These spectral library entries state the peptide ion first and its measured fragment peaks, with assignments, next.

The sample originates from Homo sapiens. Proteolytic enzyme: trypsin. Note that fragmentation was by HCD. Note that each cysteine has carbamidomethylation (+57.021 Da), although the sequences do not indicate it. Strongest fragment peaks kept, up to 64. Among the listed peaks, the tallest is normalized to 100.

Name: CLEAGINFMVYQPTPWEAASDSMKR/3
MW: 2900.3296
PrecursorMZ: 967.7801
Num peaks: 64
101.071 9 imm(Q)
115.086 9
120.080 22 imm(F)
133.042 13 a1
136.075 30 imm(Y)
141.101 9
169.096 17
175.118 11 y1
181.097 9 int. PT-H2O
199.107 10 int. PT
201.122 13
226.117 16 int. QP
229.118 15
246.126 100 a2
252.132 10
274.120 45 b2
292.128 17 int. YQ
403.162 47 b3
474.197 13 b4
492.222 10 int. NFMV
521.284 18 y4
531.219 11 b5
639.296 42 y11 2+
644.299 14 b6
645.316 9
723.340 9 y6
738.346 27 y13 2+
758.343 10 b7
760.474 17
792.473 10
793.864 15 y14-NH3 2+
794.369 23 y7
865.418 20 y8
866.407 12
880.985 10
883.907 11 y15 2+
905.412 13 b8
937.534 10
982.553 12
984.470 15
990.575 19
994.453 13 y9
1030.566 32
1036.450 10 b9
1073.614 22
1074.604 12
1080.104 11
1115.609 11
1129.517 16 y19 2+
1135.522 9 b10
1136.528 9 b10 isotope
1209.581 13
1210.599 10
1214.572 15 y21 2+
1237.650 16
1250.094 13 y22 2+
1251.569 10
1277.586 52 y11
1314.621 13 y23 2+
1475.689 72 y13
1603.756 10 y14
1766.802 11 y15
1767.821 15
1768.789 10
Est. probability: 0.99

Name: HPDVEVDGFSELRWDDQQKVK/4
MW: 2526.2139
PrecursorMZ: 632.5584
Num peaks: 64
101.071 11 imm(Q)
102.055 16 imm(E)
110.071 21 imm(H)
120.080 93 imm(F)
129.102 31 y1-H2O
130.086 6 y1-NH3
136.075 6
147.112 8 y1
169.133 8
177.101 11
187.107 6 int. DV-CO
201.123 8 int. VE-CO
213.086 6 int. PD
215.102 13 int. DV
229.117 8 int. VE
235.118 26 b2
242.148 6
246.180 9 y2
274.117 10
297.154 6
311.169 9
315.165 6
332.134 12 b3-H2O
441.195 9 int. PDVE
449.212 28 b4
490.754 22
560.239 22 b5-H2O
572.848 21
578.254 78 b5
622.385 7
630.391 11 y5
634.368 8
658.356 17 y10 2+
659.302 10
677.320 26 b6
678.315 9
686.416 6
693.335 7
693.843 8
722.877 22 y11 2+
742.952 13
745.419 8 y6
757.884 10 y12-NH3 2+
766.393 100 y12 2+
774.334 7 b7-H2O
787.368 7
792.344 8 b7
792.485 6
831.355 9 b8-H2O
839.927 17 y13 2+
849.368 35 b8
860.429 7
868.437 37 y14 2+
868.938 44 y14 2+ isotope
887.957 19
902.398 7
916.945 6 y15-H2O 2+
917.448 9 y15-H2O 2+ isotope
925.949 40 y15 2+
926.452 51 y15 2+ isotope
975.482 7 y16 2+
980.497 13
1106.488 6
1144.686 13
Est. probability: 0.99

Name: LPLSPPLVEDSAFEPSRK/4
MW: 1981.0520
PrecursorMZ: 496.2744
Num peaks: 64
116.763 3
120.077 3
120.082 34 imm(F)
125.687 3
127.156 3
129.056 4
129.103 5 y1-H2O
142.284 3
145.034 4
157.097 4 int. SP-CO
175.119 4
180.743 4
183.150 8 a2
185.092 4 int. SP
201.125 11 int. LS
203.068 6 int. DS
211.145 6 b2
227.068 4
229.121 5 int. VE
240.664 25
254.662 11
256.094 9
263.141 12
277.121 9 int. FE
280.169 7 int. PLS-H2O
296.087 4
297.245 5
298.177 10 int. PLS
303.186 8
308.199 11 int. PPL
310.214 4 int. PLV
314.096 7
332.110 5 int. EDS
359.207 21
385.137 6
393.249 9 b4-H2O
411.263 37 b4
417.729 10 y7 2+
454.970 7
455.967 6
461.245 19 y8 2+
465.961 6
487.302 100 y4
508.317 46 b5
518.760 11 y9 2+
574.277 10 y10-H2O 2+
583.284 34 y10 2+
605.368 10 b6
616.346 51 y5
632.814 11 y11 2+
633.314 11 y11 2+ isotope
635.319 7
709.354 6
718.458 40 b7
720.468 7
763.409 43 y6
834.450 17 y7
921.481 19 y8
999.430 6
1036.513 8 y9
1037.514 10
1137.351 6
1148.567 8
1216.151 6
Est. probability: 0.98